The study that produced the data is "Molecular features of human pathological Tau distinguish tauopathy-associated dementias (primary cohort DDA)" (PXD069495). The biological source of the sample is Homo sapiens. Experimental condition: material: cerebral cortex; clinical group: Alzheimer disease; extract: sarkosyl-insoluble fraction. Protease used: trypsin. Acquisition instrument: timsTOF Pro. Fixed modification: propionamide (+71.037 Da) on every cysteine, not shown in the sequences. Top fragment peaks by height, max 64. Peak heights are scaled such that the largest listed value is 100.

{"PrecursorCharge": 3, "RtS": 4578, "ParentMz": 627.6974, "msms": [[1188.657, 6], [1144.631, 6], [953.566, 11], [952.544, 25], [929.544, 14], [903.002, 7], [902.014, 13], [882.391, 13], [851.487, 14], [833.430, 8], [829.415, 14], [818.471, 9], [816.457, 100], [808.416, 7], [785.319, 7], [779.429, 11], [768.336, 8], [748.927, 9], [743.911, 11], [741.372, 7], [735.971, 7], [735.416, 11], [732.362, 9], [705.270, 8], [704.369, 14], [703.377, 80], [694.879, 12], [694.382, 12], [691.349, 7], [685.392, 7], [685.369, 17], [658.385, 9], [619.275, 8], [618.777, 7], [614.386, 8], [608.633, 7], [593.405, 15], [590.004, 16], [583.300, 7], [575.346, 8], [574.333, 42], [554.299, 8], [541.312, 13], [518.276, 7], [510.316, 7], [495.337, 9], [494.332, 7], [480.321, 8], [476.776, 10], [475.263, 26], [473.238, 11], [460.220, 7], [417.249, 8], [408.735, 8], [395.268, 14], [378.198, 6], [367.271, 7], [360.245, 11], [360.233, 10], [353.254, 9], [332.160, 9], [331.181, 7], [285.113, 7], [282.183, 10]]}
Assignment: LPLAVVGSNTIIEVN[+0.9840]GKR, 0.90
Modified residues: deamidation on N15
Elemental formula: C83H145N23O26
Monoisotopic mass: 1880.0731 Da
Protein: Septin-7 (SEPTIN7, Q16181)
Fragment matches:
282.183,PLA internal
360.233,y3
367.271,a4
395.268,b4
408.735,y7++
475.263,y4
480.321,PLAVV internal
494.332,b5
574.333,y5
590.004,y17+++
593.405,b6
685.369,y6-H2O
694.382,y13++
694.879,y13++ 13C
703.377,y6
743.911,y14++
779.429,y15++
816.457,y7
851.487,b9
929.544,y8
952.544,b10
1144.631,y10